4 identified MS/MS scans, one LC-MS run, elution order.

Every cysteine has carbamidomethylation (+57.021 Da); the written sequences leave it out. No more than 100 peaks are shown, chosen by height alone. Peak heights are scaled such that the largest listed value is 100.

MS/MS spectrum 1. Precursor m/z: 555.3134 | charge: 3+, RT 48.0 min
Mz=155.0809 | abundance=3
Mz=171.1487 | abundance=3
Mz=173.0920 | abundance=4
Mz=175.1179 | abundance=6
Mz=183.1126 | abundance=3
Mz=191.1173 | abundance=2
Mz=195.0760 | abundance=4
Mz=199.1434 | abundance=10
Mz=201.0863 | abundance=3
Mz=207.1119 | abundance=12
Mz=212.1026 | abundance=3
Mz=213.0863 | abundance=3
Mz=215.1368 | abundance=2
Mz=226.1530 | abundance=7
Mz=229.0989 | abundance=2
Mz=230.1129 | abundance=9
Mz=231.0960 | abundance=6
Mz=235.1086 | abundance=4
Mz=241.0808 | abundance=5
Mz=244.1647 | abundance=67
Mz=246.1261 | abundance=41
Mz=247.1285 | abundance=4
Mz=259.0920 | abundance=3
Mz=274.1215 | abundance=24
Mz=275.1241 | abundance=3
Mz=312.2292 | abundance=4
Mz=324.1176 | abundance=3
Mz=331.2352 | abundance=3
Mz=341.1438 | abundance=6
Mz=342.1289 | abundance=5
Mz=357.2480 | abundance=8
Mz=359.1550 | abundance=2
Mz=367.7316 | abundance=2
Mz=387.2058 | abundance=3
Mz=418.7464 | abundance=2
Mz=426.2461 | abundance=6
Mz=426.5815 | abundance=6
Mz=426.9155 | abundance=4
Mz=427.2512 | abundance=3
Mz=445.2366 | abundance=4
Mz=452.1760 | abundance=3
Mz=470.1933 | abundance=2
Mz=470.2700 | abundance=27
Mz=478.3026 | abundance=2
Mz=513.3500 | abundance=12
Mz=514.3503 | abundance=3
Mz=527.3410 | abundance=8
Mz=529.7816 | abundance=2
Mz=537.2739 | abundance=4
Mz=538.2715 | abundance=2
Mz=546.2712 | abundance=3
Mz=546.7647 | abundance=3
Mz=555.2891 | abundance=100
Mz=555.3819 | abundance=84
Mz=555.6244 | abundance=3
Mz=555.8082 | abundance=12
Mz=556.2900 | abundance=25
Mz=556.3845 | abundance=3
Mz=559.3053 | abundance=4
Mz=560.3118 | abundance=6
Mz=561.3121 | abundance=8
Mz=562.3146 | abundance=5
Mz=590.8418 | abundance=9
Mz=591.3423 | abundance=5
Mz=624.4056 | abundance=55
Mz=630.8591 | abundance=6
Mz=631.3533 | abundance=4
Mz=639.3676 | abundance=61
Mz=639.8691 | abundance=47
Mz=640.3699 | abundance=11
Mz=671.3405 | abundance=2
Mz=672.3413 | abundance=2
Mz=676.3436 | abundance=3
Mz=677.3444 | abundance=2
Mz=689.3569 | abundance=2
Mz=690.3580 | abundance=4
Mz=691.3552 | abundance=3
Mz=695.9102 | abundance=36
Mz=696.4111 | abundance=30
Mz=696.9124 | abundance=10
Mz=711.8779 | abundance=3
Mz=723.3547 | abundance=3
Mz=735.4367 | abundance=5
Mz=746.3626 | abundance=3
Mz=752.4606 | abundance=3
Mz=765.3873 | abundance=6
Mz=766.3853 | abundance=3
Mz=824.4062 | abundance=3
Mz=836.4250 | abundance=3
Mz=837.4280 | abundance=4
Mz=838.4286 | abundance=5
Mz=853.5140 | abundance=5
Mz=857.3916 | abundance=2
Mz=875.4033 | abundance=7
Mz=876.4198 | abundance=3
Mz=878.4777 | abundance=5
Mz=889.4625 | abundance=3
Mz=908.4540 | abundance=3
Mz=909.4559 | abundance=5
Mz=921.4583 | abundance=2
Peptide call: CILPPTRPTDKPLR (confidence 99%)
Calculated mass: 1662.9239 Da
Mass error: -3.3 ppm
Precursor neutral mass: 1662.918 Da
Ions assigned:
m/z 175.1179: y1
m/z 246.1261: a2
m/z 247.1285: a2 13C
m/z 274.1215: b2
m/z 275.1241: b2 13C
m/z 387.2058: b3
m/z 426.5815: y11+++
m/z 426.9155: y11+++ 13C
m/z 427.2512: y11+++ 13C2
m/z 513.3500: y4
m/z 514.3503: y4 13C
m/z 590.8418: y10++
m/z 591.3423: y10++ 13C
m/z 630.8591: y11-NH3++
m/z 639.3676: y11++
m/z 639.8691: y11++ 13C
m/z 640.3699: y11++ 13C2
m/z 695.9102: y12++
m/z 696.4111: y12++ 13C
m/z 696.9124: y12++ 13C2

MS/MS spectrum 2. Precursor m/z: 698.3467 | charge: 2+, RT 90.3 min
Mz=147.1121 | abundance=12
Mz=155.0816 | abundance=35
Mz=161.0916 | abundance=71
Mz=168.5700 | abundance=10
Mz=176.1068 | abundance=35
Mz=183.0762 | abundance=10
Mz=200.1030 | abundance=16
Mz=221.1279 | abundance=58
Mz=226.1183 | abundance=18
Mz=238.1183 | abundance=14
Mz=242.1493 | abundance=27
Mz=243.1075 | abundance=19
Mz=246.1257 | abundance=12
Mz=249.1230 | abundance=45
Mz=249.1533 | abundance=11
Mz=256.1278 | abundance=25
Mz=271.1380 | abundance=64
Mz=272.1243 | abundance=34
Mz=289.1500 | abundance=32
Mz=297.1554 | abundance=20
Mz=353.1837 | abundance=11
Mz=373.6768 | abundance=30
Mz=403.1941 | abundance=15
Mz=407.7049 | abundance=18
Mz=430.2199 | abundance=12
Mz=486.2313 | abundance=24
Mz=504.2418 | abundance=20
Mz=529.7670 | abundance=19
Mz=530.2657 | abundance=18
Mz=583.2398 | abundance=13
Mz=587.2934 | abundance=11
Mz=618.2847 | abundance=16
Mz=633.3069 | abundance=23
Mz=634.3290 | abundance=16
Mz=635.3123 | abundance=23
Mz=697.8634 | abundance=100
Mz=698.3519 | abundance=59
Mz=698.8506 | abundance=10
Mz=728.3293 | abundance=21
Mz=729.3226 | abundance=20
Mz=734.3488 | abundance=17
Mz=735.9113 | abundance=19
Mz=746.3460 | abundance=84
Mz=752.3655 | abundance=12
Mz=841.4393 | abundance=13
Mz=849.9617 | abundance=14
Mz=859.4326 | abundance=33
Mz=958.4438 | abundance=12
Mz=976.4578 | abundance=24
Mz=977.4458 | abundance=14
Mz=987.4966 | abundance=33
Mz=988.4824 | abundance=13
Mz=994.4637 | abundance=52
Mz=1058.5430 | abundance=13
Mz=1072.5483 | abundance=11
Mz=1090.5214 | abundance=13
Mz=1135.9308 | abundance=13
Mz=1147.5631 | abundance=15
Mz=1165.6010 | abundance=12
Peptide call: FTPGTFTNQIQAA (confidence 99%)
Calculated mass: 1394.6830 Da
Mass error: -3.0 ppm
Precursor neutral mass: 1394.679 Da
Ions assigned:
m/z 161.0916: y2
m/z 221.1279: a2
m/z 238.1183: int. TPG-H2O
m/z 249.1230: b2
m/z 256.1278: int. TPG
m/z 271.1380: y3-H2O
m/z 272.1243: y3-NH3
m/z 289.1500: y3
m/z 403.1941: b4
m/z 486.2313: b5-H2O
m/z 504.2418: b5
m/z 618.2847: int. PGTFTN
m/z 633.3069: b6-H2O
m/z 698.3519: prec++
m/z 698.8506: prec++ 13C
m/z 734.3488: b7-H2O
m/z 752.3655: b7
m/z 976.4578: b9-H2O
m/z 977.4458: b9-NH3
m/z 994.4637: b9
m/z 1090.5214: b10-NH3
m/z 1147.5631: y11

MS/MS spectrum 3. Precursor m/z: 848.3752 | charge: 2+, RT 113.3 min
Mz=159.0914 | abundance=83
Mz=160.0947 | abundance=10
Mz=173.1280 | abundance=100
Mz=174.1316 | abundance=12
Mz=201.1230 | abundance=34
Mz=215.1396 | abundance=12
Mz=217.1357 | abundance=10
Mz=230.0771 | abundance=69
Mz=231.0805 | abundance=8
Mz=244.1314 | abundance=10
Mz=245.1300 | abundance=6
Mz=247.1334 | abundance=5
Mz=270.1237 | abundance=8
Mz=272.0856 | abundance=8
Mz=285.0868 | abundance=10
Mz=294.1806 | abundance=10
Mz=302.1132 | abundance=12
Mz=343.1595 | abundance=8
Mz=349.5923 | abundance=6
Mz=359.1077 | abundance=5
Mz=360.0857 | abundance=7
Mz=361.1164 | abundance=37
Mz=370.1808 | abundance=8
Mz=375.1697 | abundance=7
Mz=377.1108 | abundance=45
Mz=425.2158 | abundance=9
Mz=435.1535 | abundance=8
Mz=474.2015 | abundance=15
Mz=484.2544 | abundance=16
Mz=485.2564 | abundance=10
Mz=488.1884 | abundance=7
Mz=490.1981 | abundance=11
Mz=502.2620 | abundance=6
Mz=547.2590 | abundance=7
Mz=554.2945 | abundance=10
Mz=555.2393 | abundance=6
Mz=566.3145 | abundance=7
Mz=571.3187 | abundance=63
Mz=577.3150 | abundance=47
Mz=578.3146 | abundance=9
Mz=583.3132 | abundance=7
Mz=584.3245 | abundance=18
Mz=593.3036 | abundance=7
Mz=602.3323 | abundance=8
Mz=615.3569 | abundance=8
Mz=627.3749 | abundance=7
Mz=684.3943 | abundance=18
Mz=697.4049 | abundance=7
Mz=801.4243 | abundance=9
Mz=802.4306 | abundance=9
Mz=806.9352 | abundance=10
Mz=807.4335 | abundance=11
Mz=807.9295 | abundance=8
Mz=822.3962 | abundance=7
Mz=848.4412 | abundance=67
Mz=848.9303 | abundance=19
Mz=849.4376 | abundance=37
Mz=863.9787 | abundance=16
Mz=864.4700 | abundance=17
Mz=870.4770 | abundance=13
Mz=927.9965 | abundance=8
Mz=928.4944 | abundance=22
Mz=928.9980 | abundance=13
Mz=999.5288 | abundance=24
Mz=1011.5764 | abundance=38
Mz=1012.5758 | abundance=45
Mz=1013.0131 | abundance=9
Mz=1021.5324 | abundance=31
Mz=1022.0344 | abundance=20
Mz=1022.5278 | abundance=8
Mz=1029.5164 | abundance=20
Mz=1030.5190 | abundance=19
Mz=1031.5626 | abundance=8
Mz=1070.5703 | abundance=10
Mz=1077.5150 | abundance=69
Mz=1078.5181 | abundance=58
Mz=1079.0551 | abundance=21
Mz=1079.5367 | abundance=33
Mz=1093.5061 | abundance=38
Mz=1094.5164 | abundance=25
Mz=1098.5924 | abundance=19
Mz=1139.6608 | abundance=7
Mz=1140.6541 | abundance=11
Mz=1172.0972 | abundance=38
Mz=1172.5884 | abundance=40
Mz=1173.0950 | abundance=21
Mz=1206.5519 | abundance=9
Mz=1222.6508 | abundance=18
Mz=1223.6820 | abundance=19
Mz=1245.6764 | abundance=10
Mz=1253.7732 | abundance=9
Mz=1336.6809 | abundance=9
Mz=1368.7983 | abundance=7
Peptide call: DNM(ox)LEPSANMPWFK (confidence 98%)
Calculated mass: 1694.7433 Da
Mass error: -4.4 ppm
Precursor neutral mass: 1694.736 Da
Ions assigned:
m/z 159.0914: immonium W
m/z 160.0947: immonium W 13C
m/z 230.0771: b2
m/z 231.0805: b2 13C
m/z 294.1806: y2
m/z 359.1077: b3-H2O
m/z 360.0857: b3-NH3
m/z 375.1697: int. NM(ox)L
m/z 377.1108: b3
m/z 490.1981: b4
m/z 555.2393: b5-CH4SO
m/z 577.3150: y4
m/z 578.3146: y4 13C
m/z 822.3962: y6
m/z 1077.5150: y9
m/z 1078.5181: y9 13C
m/z 1206.5519: y10

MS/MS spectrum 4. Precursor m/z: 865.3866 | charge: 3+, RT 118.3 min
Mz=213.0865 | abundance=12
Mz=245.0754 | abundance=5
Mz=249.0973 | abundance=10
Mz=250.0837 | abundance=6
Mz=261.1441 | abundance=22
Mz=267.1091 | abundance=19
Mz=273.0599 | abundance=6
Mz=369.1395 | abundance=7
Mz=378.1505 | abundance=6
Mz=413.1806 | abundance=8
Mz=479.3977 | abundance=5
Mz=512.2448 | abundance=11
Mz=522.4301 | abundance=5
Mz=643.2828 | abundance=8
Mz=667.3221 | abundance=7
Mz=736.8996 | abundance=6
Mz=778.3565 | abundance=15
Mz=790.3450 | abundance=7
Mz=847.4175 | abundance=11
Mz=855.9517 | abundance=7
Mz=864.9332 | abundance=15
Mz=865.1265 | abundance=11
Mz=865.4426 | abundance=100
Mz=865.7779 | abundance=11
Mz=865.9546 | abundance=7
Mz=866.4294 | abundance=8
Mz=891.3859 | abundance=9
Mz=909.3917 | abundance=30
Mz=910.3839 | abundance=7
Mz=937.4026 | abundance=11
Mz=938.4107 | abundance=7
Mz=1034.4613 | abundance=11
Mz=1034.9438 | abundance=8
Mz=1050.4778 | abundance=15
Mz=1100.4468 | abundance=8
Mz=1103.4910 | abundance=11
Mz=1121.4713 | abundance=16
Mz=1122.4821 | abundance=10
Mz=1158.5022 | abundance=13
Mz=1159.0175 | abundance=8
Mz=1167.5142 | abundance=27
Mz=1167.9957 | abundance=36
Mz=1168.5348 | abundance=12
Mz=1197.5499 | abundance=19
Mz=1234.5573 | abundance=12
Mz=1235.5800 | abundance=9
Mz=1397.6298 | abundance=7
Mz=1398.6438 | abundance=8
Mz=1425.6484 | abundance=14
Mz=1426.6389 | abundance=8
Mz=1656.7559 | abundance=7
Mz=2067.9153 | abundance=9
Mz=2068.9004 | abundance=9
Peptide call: EHPWEVMPDLYFYRDPEEIE (confidence 90%)
Calculated mass: 2593.1471 Da
Mass error: -3.5 ppm
Precursor neutral mass: 2593.138 Da
Ions assigned:
m/z 213.0865: int. PD
m/z 249.0973: b2-H2O
m/z 261.1441: y2
m/z 267.1091: b2
m/z 413.1806: int. PWE
m/z 778.3565: b6
m/z 891.3859: b7-H2O
m/z 909.3917: b7
m/z 1050.4778: y8
m/z 1121.4713: b9
m/z 1122.4821: b9 13C
m/z 1158.5022: b18-H2O++
m/z 1167.5142: b18++
m/z 1197.5499: y9
m/z 1234.5573: b10
m/z 1397.6298: b11
m/z 1398.6438: b11 13C

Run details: The sample material stems from Cricetulus griseus. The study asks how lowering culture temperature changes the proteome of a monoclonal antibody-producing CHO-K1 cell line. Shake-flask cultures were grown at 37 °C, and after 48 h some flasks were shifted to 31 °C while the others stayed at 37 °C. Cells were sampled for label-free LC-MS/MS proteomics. Experimental condition: strain: CHO-K1 (monoclonal antibody producing); material: cells; medium: SFM-II; treatment: temperature shift to 31 °C. The proteins had been digested by trypsin. Instrument used: Orbitrap Eclipse. Fragmentation used: HCD.